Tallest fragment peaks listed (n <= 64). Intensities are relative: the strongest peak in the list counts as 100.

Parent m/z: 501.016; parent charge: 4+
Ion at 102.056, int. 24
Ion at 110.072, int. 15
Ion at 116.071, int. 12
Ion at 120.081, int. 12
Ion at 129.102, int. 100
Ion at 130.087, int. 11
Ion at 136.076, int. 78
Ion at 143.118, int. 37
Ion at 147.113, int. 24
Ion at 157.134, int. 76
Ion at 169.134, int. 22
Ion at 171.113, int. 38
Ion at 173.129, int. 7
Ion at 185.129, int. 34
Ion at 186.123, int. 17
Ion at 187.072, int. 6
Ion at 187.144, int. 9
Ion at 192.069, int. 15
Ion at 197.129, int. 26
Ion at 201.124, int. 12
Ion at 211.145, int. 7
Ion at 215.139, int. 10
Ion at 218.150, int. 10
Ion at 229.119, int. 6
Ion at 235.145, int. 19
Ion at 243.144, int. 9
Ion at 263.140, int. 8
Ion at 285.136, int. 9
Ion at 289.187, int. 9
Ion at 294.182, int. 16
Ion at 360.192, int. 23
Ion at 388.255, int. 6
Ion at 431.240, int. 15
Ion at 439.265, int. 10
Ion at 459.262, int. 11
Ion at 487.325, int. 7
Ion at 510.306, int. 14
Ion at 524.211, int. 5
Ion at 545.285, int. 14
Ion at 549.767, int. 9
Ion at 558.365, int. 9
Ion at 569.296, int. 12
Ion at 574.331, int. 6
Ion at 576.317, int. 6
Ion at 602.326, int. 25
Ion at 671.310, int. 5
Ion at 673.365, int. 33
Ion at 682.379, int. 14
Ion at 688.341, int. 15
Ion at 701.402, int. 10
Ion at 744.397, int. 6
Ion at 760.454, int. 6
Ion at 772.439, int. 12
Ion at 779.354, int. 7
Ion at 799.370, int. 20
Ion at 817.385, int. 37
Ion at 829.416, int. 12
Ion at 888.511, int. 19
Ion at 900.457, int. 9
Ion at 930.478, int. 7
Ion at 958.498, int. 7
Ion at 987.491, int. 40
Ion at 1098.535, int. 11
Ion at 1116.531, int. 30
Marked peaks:
* 147.11 = y1 +K
* 294.18 = y2 +F
* 431.24 = y3 +H
* 545.29 = y4 +N
* 688.34 = y5 +E[Methyl]
* 817.39 = y6 +E
* 930.48 = y7 +L
* 987.49 = y8 +G
* 1116.53 = y9 +E
* 185.13 = b2 +LA
* 129.10 = y1-H2O
* 130.09 = y1-NH3
* 671.31 = y5-NH3
* 799.37 = y6-H2O
* 549.77 = y9-H2O++
* 900.46 = y16-NH3++
* 157.13 = a2
* 143.12 = int GL-CO
* 169.13 = int PV-CO
* 171.11 = int GL
* 186.12 = int GK
* 187.07 = int EG
* 197.13 = int PV
* 201.12 = int VE-CO
* 229.12 = int VE
* 235.15 = int VY-CO
* 243.14 = int GGK
* 263.14 = int VY
* 285.14 = int HF
* 360.19 = int PVY
* 459.26 = int PVYV
* 524.21 = int EE[Methyl]NH
* 102.06 = imm E
* 110.07 = imm H
* 120.08 = imm F
* 136.08 = imm Y
Top candidate: LAGGKPVYVEGLEE[Methyl]NHFK (0.90)
Calculated monoisotopic mass: 2000.0367 Da; Intensity explained: 73%; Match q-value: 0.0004; Protein match: Aspartate aminotransferase (aspB, P53001); Position in protein: 133-150; Organism: Bacillus subtilis; Neutral mass: 2000.035 Da

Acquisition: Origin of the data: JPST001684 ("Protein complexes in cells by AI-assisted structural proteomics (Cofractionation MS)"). Species of origin: Bacillus subtilis subsp. subtilis str. 168. Conditions of this sample: strain: 168. Peptides were generated by digestion with trypsin. Spectrometer: Q Exactive.